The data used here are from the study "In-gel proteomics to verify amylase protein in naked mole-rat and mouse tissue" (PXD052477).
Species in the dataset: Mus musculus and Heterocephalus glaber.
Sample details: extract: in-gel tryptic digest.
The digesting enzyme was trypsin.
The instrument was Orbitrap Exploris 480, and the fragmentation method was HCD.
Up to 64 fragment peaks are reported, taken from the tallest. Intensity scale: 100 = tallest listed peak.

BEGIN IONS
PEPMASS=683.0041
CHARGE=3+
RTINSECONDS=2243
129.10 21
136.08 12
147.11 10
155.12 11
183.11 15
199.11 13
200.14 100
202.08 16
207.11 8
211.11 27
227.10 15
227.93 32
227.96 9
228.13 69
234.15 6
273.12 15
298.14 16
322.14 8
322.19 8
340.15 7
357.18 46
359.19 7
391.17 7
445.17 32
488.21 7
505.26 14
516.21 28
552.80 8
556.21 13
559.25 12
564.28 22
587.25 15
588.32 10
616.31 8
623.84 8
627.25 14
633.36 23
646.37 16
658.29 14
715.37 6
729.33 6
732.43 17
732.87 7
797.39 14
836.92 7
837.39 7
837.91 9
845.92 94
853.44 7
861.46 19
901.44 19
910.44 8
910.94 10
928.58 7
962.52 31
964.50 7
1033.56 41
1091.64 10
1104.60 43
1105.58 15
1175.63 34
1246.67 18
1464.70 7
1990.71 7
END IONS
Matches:
* NLEPEW(diox)AAAATEVKEQTK 90%
Calculated mass: 2045.9906 Da
Precursor error: -0.0 ppm
Matched intensity: 73%
Backbone bonds with an ion: 14 of 17
Precursor neutral mass: 2045.990 Da
Order not fixed by the main ion series: N1-L2, E15-T17
Identified fragments: 129.10 = y1-H2O, 147.11 = y1, 199.11 = internal-EP-CO, 200.14 = a2, 211.11 = b2-NH3, 227.10 = internal-EP, 228.13 = b2, 340.15 = b3-NH3, 357.18 = b3, 359.19 = y3-NH3, 445.17 = internal-PEW(diox), 505.26 = y4, 516.21 = internal-PEW(diox)A, 552.80 = y10^2, 564.28 = y15^3, 587.25 = internal-PEW(diox)AA, 588.32 = y11^2, 623.84 = y12^2, 633.36 = y5, 658.29 = internal-PEW(diox)AAA, 732.43 = y6, 732.87 = y13^2, 797.39 = y14^2, 836.92 = y15-H2O^2, 845.92 = y15^2, 861.46 = y7, 901.44 = y16-H2O^2, 910.44 = y16^2, 910.94 = y16^2 13C, 962.52 = y8, 1033.56 = y9, 1104.60 = y10, 1175.63 = y11, 1246.67 = y12